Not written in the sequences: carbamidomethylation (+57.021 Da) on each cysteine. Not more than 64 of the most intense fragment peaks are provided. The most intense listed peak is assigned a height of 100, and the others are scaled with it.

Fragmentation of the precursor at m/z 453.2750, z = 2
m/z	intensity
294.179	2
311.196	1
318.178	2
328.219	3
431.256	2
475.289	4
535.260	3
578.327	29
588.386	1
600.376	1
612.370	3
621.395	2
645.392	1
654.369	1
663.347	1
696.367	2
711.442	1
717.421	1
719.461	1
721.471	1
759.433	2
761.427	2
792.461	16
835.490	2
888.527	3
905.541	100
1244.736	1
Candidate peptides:
  LK(hib)FLGNK 0.90
Modified residues: hydroxyisobutyrylation on K2
Precursor mass error: -3.0 ppm
Measured neutral mass: 904.535 Da
Order not shown by the fragments: none
Assignments:
311.196 → b2-17
318.178 → y3
328.219 → b2
431.256 → y4
475.289 → b3
578.327 → y5
588.386 → b4
645.392 → b5
759.433 → b6
792.461 → y6
905.541 → parent

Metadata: The sample is from Mus musculus. Conditions of this sample: material: kidney. The proteins had been digested by trypsin. The mass spectrometer used for acquisition was timsTOF Pro. Fragments with a clear isotope pattern were recalculated as singly charged ions.